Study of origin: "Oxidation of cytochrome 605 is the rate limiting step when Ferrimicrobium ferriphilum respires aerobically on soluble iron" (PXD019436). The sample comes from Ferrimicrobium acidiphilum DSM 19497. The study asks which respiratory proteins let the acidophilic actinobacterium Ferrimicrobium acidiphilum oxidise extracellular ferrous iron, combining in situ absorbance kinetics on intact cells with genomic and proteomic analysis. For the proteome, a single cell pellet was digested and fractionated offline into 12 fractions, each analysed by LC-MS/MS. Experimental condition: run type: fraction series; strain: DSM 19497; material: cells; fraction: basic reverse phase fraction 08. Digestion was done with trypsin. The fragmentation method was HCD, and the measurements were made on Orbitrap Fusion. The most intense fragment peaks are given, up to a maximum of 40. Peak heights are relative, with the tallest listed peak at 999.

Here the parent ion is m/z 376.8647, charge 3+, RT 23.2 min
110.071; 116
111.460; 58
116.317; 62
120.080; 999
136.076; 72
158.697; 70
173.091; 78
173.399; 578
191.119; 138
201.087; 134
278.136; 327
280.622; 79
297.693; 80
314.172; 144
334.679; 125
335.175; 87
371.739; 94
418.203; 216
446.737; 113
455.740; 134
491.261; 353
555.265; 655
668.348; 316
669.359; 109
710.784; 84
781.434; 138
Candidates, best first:
1. FAELIHENR	very strong, 99%
Monoisotopic mass: 1127.5724 Da
Precursor mass error: -0.1 ppm
Bond coverage: 6 of 8
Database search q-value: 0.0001
Organism: Ferrimicrobium acidiphilum
Order not shown by the fragments: E7-R9
Fragment annotation: 120.080 imm(F); 555.265 y(4); 491.261 y(8)(2+); 278.136 y(4)(2+); 668.348 y(5); 418.203 y(3); 314.172 internal-AEL; 191.119 a(2); 781.434 y(6); 455.740 y(7)(2+); 201.087 internal-AE; 334.679 y(5)(2+); 110.071 imm(H); 446.737 y(7)-18(2+); 173.091 internal-AE-28